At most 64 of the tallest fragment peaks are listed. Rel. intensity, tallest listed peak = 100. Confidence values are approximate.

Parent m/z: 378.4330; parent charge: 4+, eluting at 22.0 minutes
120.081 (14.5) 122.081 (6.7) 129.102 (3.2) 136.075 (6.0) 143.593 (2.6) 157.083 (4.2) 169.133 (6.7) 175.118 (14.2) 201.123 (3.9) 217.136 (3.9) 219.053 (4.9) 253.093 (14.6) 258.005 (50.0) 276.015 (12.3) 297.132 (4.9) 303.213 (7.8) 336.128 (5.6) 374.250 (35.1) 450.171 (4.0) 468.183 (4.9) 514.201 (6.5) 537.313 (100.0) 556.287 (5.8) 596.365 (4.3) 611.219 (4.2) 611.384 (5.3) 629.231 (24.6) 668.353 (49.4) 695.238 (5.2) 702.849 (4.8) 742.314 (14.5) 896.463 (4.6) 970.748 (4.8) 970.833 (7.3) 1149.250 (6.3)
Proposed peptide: TDHNFDLMYAKR (0.99)
Molecular formula: C66H99N19O20S
Theoretical neutral mass: 1509.7034 Da
Explained intensity: 58%
Bonds covered: 7 of 11
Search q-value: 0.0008
Measured neutral mass: 1509.703 Da
Peak assignments:
120.081 (14.5)[F immonium] 122.081 (6.7)[none] 129.102 (3.2)[none] 136.075 (6.0)[Y immonium] 143.593 (2.6)[none] 157.083 (4.2)[none] 169.133 (6.7)[none] 175.118 (14.2)[y1] 201.123 (3.9)[none] 217.136 (3.9)[none] 219.053 (4.9)[none] 253.093 (14.6)[int DH] 258.005 (50.0)[none] 276.015 (12.3)[none] 297.132 (4.9)[none] 303.213 (7.8)[y2] 336.128 (5.6)[b3-H2O] 374.250 (35.1)[y3] 450.171 (4.0)[b4-H2O] 468.183 (4.9)[b4] 514.201 (6.5)[int DHNF] 537.313 (100.0)[y4] 556.287 (5.8)[none] 596.365 (4.3)[none] 611.219 (4.2)[none] 611.384 (5.3)[none] 629.231 (24.6)[none] 668.353 (49.4)[y5] 695.238 (5.2)[none] 702.849 (4.8)[none] 742.314 (14.5)[none] 896.463 (4.6)[y7] 970.748 (4.8)[none] 970.833 (7.3)[none] 1149.250 (6.3)[none]

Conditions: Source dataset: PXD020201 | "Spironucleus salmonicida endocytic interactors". Taxonomy: Spironucleus salmonicida. The study looks at the endocytic system of Giardia lamblia and related metamonads, including clathrin heavy chain (CHC) and light chain across lineages. For Spironucleus salmonicida, HA-tagged CHC interactors were identified by native (non-cross-linked) co-immunoprecipitation, with co-IPs from non-transgenic wild-type parasites as controls. The enzyme used for digestion was trypsin. The instrument was Orbitrap Fusion Lumos.